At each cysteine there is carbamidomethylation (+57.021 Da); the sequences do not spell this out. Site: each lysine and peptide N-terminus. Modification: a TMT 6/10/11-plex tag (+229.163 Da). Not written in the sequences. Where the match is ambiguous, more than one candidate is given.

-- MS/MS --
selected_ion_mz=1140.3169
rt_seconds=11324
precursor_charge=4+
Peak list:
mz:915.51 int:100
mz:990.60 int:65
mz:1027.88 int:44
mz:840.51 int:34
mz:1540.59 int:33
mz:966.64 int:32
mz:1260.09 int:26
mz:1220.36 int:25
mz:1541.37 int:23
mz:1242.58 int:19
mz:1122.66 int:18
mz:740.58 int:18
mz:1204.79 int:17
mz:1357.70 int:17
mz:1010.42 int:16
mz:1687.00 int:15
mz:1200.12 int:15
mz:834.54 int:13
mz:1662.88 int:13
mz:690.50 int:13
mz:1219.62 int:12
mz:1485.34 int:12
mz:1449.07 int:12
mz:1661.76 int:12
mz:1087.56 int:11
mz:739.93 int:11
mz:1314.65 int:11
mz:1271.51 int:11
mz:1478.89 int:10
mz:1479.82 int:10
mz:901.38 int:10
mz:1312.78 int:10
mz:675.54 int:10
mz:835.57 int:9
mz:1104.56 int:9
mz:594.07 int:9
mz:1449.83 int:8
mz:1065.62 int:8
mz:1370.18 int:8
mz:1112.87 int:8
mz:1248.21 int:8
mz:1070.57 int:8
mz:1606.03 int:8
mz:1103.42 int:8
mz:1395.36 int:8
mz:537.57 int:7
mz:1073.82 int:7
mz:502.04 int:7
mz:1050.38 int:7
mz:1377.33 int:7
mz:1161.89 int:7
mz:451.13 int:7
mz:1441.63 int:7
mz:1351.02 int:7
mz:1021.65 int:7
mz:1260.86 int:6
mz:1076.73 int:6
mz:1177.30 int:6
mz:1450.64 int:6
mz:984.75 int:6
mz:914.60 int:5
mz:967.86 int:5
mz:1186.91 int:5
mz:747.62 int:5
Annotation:
y5: 834.54
y7: 1076.73
y12: 1661.76
y19^2+: 1441.63
y21^2+: 1540.59
b6^2+: 502.04
b7: 1073.82
b7^2+: 537.57
b8: 1186.91
b8^2+: 594.07
b9^2+: 675.54
b10: 1478.89
b10^2+: 739.93
b16^2+: 1112.87
b17^2+: 1177.30
b19^2+: 1449.07
b19^3+: 966.64
b6-H2O: 984.75
y5 isotope: 835.57
b10 isotope: 1479.82
y12 isotope: 1662.88
First choice: RFEIINAIYEPTEEECEWKPDEEDEISEELK isolated at M+1
Estimated confidence: uncertain, 40%

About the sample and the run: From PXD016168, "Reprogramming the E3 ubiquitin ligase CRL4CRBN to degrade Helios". Derived from Homo sapiens. The study develops small-molecule molecular glues that reprogram the CRL4-CRBN E3 ligase to degrade the Treg transcription factor Helios. Global proteomics in Jurkat cells treated with DMSO (triplicate) or 1 µM of compound ALV1 or ALV2 for 4 hours assesses degradation selectivity, with all conditions multiplexed in one TMT 11-plex pool analysed as 24 fractions. Conditions of this sample: run type: fraction series; strain: Jurkat; material: cells; health: T-cell acute lymphoblastic leukemia cell line; time: 4 hours; tmt channels: vehicle (DMSO) x3, ALV1 1 µM, ALV2 1 µM; fraction: 15. The proteins underwent trypsin digestion. Acquisition details: instrument Orbitrap Fusion Lumos, fragmentation CID. Low-resolution MS/MS; allow 0.5 m/z on fragment masses.